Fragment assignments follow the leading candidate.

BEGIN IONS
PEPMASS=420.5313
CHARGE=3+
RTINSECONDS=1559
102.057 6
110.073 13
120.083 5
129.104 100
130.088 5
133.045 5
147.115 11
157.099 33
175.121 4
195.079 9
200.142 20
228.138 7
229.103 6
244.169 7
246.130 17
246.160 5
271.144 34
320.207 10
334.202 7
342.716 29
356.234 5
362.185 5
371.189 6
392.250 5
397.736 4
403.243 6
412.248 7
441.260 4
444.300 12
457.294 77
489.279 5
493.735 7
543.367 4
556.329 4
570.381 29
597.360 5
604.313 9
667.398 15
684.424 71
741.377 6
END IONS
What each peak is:
a2+: 246.130
Imm-H: 110.073
y5+: 604.313
y8++: 493.735
y6++: 371.189
Imm-E: 102.057
y6+: 741.377
y2+: 246.160
y6-H2O++: 362.185
a1+: 133.045
y1+: 175.121
Putative peptide: C[Carbamidomethyl]INMHTQEAR
How sure: 85%
Not ruled out: none in contention
PTMs: carbamidomethylation on C1
Monoisotopic mass: 1258.5547 Da
Explained intensity: 13%
Bond coverage: 5 of 9
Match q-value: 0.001
Source protein: Carboxymuconolactone decarboxylase family protein (RAK27_09100, A0AAW9JTF1)
Species: Carnobacterium maltaromaticum
Neutral mass: 1258.572 Da

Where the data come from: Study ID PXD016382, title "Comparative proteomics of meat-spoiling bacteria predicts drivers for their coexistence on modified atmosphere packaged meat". The sample: material: bacterial cells; medium: meat simulation medium; time: exponential growth phase. Proteins were digested with trypsin. Data were collected with HCD fragmentation on Q Exactive HF-X.